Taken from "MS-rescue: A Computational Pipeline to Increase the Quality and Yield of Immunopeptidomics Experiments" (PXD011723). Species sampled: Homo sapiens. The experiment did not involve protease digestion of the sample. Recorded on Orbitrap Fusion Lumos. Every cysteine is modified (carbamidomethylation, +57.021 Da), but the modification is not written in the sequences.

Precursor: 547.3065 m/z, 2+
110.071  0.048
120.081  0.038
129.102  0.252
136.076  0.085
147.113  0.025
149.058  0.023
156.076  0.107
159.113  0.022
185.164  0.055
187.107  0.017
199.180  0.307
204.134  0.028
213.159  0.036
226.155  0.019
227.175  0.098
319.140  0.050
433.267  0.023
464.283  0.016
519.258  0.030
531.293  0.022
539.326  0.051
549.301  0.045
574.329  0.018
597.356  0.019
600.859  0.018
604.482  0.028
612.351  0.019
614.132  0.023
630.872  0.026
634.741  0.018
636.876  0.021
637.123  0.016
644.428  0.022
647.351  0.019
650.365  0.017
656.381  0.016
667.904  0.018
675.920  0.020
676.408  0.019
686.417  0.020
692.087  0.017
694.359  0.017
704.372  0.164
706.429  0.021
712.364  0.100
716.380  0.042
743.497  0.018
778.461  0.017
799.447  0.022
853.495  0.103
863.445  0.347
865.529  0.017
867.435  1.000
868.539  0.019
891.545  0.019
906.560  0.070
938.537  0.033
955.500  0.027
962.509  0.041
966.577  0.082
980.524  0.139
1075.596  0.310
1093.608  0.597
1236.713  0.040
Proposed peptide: LIYGKTVYH
Estimated confidence: 99%
Close rivals: none in contention
Modifications: none; Formula: C53H80N12O13; Calculated mass: 1092.5968 Da; From protein: Tyrosine-protein kinase ZAP-70 (ZAP70, P43403); Position in protein: 202-210; Organism: Homo sapiens; Observed mass: 1092.598 Da; Order not fixed by the main ion series: none
Ions assigned: 110.071 = immonium H; 136.076 = immonium Y; 156.076 = y1; 199.180 = a2; 227.175 = b2; 319.140 = y2; 519.258 = y4; 647.351 = y5; 676.408 = b6; 704.372 = y6; 867.435 = y7; 938.537 = b8; 962.509 = y8-H2O; 980.524 = y8; 1093.608 = p